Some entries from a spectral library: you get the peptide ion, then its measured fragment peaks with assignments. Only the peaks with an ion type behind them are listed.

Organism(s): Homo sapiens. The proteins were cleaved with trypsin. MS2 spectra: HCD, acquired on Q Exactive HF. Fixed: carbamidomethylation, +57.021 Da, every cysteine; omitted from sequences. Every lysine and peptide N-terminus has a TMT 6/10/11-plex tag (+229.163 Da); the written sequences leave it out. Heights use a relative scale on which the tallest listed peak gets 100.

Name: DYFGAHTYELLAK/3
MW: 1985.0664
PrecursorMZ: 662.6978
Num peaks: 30
110.072 100 H immonium
120.081 4 F immonium
136.076 6 Y immonium
221.103 6 internal HT-H2O
230.170 21 cleaved tag
237.123 11 internal TY-CO
239.114 6 internal HT
265.118 6 internal TY
293.113 5 internal YE
345.197 12 b1
376.275 28 y1
394.161 3 internal TYE
447.313 40 y2
460.727 15 b6 2+
480.265 5 a2
502.245 24 b7-H2O 2+
508.261 14 b2
511.251 13 b7 2+
560.397 23 y3
583.777 5 b8-H2O 2+
627.334 6 a3
648.298 3 b9-H2O 2+
655.329 13 b3
657.303 4 b9 2+
673.481 15 y4
712.350 52 b4
755.392 31 a5
783.387 73 b5
802.523 8 y5
965.587 5 y6
Assignment confidence: 99%

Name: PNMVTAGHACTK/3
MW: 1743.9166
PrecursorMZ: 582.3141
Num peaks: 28
110.072 100 H immonium
167.093 12 internal GH-CO
181.109 5 internal HA-CO
195.088 7 internal GH
209.103 6 internal HA
230.170 39 cleaved tag
266.125 5 internal AGH
376.276 18 y1
423.229 4 y5 2+
441.266 17 b2
477.324 16 y2
519.274 4 b8 2+
544.312 11 a3
572.307 28 b3
637.354 31 y3
643.380 6 a4
671.375 23 b4
708.391 39 y4
744.428 2 a5
754.412 9 b5-H2O
772.422 20 b5
815.464 5 a6
825.449 4 b6-H2O
843.460 18 b6
900.481 45 b7
902.473 4 y6
973.508 2 y7
1074.558 3 y8
Assignment confidence: 99%